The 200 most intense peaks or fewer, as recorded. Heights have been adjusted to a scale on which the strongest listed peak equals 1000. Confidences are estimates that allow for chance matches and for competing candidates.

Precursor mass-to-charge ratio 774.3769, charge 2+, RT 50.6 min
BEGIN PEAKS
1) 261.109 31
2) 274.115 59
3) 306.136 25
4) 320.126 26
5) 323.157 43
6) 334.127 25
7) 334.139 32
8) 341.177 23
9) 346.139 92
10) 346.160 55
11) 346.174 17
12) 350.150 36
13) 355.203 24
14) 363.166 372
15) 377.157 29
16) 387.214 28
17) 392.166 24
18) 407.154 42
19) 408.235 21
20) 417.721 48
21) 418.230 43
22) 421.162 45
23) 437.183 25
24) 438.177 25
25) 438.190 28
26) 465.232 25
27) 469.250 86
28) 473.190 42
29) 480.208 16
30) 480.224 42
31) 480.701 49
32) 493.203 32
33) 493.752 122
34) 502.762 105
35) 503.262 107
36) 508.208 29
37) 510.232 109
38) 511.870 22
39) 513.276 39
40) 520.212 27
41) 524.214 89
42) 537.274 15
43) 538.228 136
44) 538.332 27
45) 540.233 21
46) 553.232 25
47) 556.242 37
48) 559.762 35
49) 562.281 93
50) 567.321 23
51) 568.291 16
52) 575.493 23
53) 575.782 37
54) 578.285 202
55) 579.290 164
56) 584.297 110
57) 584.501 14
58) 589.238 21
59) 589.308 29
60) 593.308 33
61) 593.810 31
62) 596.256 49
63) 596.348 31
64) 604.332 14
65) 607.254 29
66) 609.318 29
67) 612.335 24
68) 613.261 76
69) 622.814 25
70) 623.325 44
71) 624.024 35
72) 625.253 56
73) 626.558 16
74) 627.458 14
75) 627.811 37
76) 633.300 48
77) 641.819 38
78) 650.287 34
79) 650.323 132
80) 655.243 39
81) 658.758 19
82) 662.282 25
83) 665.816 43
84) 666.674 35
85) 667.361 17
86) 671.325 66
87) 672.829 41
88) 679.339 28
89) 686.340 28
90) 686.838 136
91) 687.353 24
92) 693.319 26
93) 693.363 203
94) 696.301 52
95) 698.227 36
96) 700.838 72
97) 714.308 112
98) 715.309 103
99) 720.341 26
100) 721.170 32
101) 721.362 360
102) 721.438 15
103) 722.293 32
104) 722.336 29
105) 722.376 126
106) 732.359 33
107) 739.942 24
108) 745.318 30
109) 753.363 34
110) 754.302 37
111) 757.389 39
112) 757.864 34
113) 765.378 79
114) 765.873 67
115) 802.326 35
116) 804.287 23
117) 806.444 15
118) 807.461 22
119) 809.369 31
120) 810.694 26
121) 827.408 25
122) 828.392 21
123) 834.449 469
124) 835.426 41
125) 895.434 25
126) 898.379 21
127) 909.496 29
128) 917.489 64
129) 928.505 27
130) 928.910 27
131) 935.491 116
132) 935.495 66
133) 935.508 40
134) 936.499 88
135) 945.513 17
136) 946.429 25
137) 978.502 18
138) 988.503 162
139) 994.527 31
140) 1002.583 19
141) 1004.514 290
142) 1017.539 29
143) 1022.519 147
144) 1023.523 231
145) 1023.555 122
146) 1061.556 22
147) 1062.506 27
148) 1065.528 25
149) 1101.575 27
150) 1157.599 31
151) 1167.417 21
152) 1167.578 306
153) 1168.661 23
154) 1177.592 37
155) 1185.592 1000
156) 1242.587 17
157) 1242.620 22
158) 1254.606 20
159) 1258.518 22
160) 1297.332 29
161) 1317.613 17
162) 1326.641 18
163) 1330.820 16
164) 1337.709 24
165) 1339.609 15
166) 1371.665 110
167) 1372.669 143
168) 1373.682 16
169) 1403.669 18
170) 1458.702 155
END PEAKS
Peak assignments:
363.166	y3 +WSA
613.261	y5 +SY
714.308	y6 +T
480.224	b4
650.323	b6 +VA
721.362	b7 +A
834.449	b8 +I
417.721	b8(2+)
935.495	b9 +T
1022.519	b10 +S
1185.592	b11 +Y
593.308	b11(2+)
1371.665	b12 +W
686.340	b12(2+)
1458.702	b13 +S
696.301	y6-18
633.300	b6-17
917.489	b9-18
1004.514	b10-18
502.762	b10-18(2+)
1167.578	b11-18
584.297	b11-18(2+)
693.363	a7
994.527	a10
1157.599	a11
765.378	precursor-18(2+)
350.150	int. YW
437.183	int. SYW
465.232	int. ITSY
524.214	int. SYWS
538.228	int. TSYW
503.262	b10-18(2+) 13C
593.810	b11(2+) 13C
715.309	y6 13C
765.873	precursor-18(2+) 13C
1372.669	b12 13C
1373.682	b12 13C2
Proposed peptide: [-17.0265]-QRPDVAAITSYWSA (confidence 99%)
Calculated monoisotopic mass: 1546.7416 Da
Precursor error: -1.5 ppm
Cleavages seen: 9 of 13
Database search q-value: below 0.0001
Species: Caulobacter vibrioides
Residues whose order the peaks leave open: Q1-D4, V5-A6

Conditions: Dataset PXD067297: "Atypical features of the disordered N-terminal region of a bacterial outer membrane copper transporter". Derived from Caulobacter vibrioides NA1000. Sample details: strain: NA1000; medium: PYE. Proteins were digested with trypsin. MS used: timsTOF Pro.